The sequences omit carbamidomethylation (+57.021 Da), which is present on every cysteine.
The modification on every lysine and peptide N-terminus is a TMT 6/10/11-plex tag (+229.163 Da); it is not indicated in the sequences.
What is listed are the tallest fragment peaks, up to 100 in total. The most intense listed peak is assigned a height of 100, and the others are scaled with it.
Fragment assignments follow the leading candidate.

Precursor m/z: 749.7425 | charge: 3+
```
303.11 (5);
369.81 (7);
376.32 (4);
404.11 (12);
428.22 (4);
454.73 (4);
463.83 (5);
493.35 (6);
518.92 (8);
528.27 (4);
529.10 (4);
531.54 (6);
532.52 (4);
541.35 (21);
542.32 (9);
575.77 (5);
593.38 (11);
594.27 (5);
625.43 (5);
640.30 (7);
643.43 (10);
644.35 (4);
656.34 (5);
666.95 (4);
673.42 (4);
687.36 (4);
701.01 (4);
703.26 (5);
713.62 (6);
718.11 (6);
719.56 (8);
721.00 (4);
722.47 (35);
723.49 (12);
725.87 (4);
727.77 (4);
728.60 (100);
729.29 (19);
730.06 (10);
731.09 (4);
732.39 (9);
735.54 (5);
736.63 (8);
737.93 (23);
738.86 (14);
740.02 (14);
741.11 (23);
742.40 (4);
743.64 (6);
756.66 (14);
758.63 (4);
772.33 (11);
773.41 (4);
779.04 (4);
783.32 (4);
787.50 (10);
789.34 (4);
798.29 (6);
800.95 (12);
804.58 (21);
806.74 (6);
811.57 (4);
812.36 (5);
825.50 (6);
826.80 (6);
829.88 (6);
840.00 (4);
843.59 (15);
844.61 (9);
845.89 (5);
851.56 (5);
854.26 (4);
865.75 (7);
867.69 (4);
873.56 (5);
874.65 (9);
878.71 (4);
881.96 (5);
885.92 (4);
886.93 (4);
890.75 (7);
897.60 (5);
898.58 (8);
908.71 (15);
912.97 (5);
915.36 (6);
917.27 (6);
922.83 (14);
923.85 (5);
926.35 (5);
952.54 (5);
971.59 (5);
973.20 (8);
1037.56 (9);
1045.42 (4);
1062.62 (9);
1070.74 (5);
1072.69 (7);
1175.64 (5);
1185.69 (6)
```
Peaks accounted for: 728.60 is a5 | 541.35 is y4 | 804.58 is b12++ | 908.71 is y15-H2O++ | 843.59 is b6 | 922.83 is b14++ | 756.66 is b5 | 593.38 is b9++ | 787.50 is y6 | 643.43 is b4 | 1062.62 is y8 | 844.61 is b6 13C | 542.32 is y4 13C | 973.20 is b15++ | 1072.69 is b8 | 1185.69 is b9 | 625.43 is b4-H2O | 1175.64 is y9 | 644.35 is b4 13C
First choice: LAQTLSTQLFQM[Oxidation]VHTQR
Conf.: confident, 99%
Chemical formula: C95[13C]4H164N27[15N]O29S
Monoisotopic mass: 2246.2044 Da
Explained intensity: 35%
Cleavages seen: 10 of 16
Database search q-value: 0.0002
Organism: Homo sapiens
Residues whose order the peaks leave open: L1-T4, T7-Q8, F10-Q11, Q16-R17

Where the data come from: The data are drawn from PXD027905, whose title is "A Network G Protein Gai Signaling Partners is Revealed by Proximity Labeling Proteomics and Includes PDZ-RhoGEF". Sample: Homo sapiens. The protein sample was treated with trypsin for digestion. Run on Orbitrap Fusion, fragmented with CID. Fragment masses are of low resolution, good to about 0.5 m/z.